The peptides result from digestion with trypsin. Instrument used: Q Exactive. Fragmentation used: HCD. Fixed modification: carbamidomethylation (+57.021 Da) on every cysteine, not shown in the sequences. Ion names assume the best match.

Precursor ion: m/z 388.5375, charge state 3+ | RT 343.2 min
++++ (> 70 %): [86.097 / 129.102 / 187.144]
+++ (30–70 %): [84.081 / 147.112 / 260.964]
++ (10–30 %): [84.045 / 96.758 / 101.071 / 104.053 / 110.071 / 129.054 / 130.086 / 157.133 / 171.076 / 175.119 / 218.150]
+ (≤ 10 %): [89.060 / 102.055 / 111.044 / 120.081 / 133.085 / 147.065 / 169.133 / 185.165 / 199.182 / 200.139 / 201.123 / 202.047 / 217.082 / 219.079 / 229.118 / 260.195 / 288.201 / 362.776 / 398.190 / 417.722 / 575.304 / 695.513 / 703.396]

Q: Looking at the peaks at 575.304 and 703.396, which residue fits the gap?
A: Taking the difference yields 128.092, in agreement with lysine (K), residue mass 128.095.

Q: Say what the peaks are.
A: Imm-E-H2O (84.045) | Imm-K-NH3 (84.081) | Imm-L/I (86.097) | Imm-E (102.055) | Imm-M (104.053) | y1-H2O (129.102) | y1-NH3 (130.086) | y1 (147.112) | a2 (187.144) | y2-H2O (200.139) | y2-NH3 (201.123) | y2 (218.150) | int(LD) (229.118) | y7^2 (417.722) | y5 (575.304) | y6 (703.396)

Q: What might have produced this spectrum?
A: TLDMKDLEAK - 99%

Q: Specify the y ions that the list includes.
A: y1, y2, y5, y6 and y7.

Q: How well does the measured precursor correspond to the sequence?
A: That is an error of +0.3 ppm, since the calculated m/z is 388.5374.

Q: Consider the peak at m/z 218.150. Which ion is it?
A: m/z 218.150 corresponds to y2, i.e. the last 2 residues (AK), charge 1+.